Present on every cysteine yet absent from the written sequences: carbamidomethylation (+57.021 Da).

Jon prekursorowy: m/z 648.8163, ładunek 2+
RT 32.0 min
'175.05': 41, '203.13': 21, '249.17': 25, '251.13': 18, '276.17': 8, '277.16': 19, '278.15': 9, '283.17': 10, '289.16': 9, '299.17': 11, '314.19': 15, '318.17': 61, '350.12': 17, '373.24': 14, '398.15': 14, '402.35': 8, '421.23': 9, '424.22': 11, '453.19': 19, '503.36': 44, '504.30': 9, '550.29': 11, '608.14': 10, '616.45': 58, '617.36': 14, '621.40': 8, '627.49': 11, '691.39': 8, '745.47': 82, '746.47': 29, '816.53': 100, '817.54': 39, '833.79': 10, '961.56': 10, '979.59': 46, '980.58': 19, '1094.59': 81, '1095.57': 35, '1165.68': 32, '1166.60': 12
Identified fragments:
- y(7), 816.53
- y(6), 745.47
- y(9), 1094.59
- b(3), 318.17
- y(5), 616.45
- y(8), 979.59
- y(4), 503.36
- a(2) or y(1), 175.05
- y(7) 13C, 817.54
- y(9) 13C, 1095.57
- y(10), 1165.68
- y(6) 13C, 746.47
- b(2), 203.13
- y(8) 13C, 980.58
- a(4), 453.19
- y(5) 13C, 617.36
- y(6)^2+, 373.24
- y(10) 13C, 1166.60
- y(8)-H2O, 961.56
- y(2), 289.16
- y(4) 13C, 504.30
- y(3), 402.35
Hits:
- MADYAEITINR	high
Calculated monoisotopic mass: 1295.6180 Da | Matched intensity: 78% | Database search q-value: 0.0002

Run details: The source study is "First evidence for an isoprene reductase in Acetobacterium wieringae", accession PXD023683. Experimental condition: organism: enrichment culture (Acetobacterium wieringae and Comamonas sp.); material: cells; medium: H2/bicarbonate minimal medium; treatment: isoprene; time: 10 days. Proteins were subjected to digestion with trypsin. Run on Orbitrap Fusion Lumos, fragmented with HCD. Fragment m/z values are accurate only to about 0.5.